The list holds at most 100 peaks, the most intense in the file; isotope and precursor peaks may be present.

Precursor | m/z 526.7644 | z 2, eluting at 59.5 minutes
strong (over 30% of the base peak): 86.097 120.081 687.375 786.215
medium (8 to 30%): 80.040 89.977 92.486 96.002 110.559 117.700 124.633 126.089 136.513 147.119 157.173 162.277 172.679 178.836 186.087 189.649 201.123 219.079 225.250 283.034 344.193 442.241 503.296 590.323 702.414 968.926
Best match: MSFPSSIQR, 99%
Modified residues: none | Theoretical neutral mass: 1051.5121 Da | Precursor error: +2.1 ppm | Bonds covered: 4 of 8 | Measured neutral mass: 1051.514 Da
Ions assigned: [(503.30, "y4"), (590.32, "y5 +S"), (687.38, "y6 +P"), (344.19, "y6++"), (219.08, "b2 +MS"), (86.10, "immonium L/I"), (120.08, "immonium F")]

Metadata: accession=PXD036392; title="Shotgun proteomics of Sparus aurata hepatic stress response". Sample origin: Sparus aurata. Experimental condition: material: liver; trial: net handling; time: 45 days. Proteins were subjected to digestion with trypsin. These spectra were measured on Q Exactive.